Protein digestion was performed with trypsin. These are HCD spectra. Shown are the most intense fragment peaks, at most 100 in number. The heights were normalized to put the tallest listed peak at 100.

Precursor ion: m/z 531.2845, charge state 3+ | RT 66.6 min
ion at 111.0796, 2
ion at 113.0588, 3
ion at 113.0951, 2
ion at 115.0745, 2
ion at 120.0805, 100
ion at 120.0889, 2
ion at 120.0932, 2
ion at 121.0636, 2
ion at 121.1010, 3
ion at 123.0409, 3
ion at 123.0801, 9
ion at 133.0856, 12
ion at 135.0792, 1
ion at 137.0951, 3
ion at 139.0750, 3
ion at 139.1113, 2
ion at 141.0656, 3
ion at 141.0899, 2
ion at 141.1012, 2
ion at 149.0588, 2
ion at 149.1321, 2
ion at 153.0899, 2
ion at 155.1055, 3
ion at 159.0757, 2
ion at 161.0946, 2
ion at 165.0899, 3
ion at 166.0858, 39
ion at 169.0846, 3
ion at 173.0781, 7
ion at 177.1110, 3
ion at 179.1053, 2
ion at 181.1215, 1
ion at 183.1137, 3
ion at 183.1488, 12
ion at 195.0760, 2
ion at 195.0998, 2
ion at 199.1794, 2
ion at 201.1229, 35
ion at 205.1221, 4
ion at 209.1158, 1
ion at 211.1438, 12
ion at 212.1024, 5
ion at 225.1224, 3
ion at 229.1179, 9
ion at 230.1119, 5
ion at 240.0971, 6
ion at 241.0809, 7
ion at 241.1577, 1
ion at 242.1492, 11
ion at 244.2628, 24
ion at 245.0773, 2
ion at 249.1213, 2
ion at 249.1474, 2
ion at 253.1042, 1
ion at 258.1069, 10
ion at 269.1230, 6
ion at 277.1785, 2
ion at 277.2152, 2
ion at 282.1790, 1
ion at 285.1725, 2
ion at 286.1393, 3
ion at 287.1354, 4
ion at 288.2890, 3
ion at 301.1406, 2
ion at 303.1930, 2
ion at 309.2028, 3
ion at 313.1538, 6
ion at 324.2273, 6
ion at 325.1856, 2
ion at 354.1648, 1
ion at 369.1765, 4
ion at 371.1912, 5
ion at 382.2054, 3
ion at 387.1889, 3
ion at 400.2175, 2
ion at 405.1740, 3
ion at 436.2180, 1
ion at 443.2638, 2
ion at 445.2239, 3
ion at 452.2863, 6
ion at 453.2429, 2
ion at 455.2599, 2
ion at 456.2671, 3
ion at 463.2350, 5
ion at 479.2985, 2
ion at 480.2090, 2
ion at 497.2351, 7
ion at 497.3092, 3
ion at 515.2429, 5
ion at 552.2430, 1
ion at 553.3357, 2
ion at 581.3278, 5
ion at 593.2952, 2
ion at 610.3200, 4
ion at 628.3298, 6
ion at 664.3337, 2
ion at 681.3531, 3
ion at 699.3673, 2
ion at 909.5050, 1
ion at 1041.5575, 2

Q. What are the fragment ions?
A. y1 +F at 166.09, y2 +F at 313.15, b2 +DL at 229.12, b3 +G at 286.14, b4 +T at 387.19, b5 +Q at 515.24, b6 +L at 628.33, b7 +A at 699.37, b9 +PI at 909.51, y4-H2O at 552.24, b4-H2O at 369.18, b5-H2O at 497.24, b6-H2O at 610.32, b7-H2O at 681.35, a2 at 201.12, internal-GT-H2O at 141.07, internal-GT at 159.08, internal-PI-CO at 183.15, internal-PI at 211.14, internal-TQ-H2O at 212.10, internal-TQ at 230.11, internal-QE-H2O at 240.10, internal-QL at 242.15, internal-QE at 258.11, internal-GTQ-H2O at 269.12, internal-LAP at 282.18, internal-GTQ at 287.14, internal-PII at 324.23, internal-IQE at 371.19, internal-LGTQ at 400.22, internal-QEF at 405.17, internal-PIIQ at 452.29, internal-PIIQE at 581.33, immonium F at 120.08

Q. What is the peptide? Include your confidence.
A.
1. DLGTQLAPIIQEFF, confident, 99%

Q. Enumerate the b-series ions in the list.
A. b2, b3, b4, b5, b6, b7 and b9.

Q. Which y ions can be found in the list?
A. y1 and y2.

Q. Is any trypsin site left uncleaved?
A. There are none.

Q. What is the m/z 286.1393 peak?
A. The annotation at m/z 286.1393 is b3, which stands for the first 3 residues (DLG), charge 1+.